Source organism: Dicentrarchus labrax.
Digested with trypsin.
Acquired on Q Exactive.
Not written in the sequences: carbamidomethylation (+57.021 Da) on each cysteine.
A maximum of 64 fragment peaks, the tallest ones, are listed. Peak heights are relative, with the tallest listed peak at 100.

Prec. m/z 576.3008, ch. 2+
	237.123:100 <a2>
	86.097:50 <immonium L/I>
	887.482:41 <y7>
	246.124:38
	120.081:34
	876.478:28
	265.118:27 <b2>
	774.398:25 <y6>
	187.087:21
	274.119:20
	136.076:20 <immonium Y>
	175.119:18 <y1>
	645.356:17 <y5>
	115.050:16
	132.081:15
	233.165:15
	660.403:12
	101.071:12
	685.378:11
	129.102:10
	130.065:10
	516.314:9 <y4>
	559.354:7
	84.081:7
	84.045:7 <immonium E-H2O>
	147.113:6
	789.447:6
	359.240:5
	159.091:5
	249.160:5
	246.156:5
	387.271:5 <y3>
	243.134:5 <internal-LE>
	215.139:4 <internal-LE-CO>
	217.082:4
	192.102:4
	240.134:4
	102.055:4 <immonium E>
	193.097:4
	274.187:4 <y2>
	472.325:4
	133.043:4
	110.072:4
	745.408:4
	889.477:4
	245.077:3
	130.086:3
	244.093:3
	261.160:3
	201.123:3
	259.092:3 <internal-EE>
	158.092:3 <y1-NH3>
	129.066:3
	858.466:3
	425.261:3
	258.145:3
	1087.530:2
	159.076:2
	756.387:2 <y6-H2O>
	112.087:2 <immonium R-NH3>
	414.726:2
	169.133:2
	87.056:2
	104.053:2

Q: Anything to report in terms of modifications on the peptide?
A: The answer is no.

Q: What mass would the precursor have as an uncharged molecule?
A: 1150.587 Da = 2 × (m/z − 1.00728).

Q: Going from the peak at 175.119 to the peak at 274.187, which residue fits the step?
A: A residue mass of 99.068, that of valine (V), matches the observed gap of 99.068.

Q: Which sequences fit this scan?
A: TYLEEELVR
Estimated probability: 99%

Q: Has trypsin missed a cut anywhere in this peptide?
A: None were missed.

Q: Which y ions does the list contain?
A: y1, y2, y3, y4, y5, y6 and y7.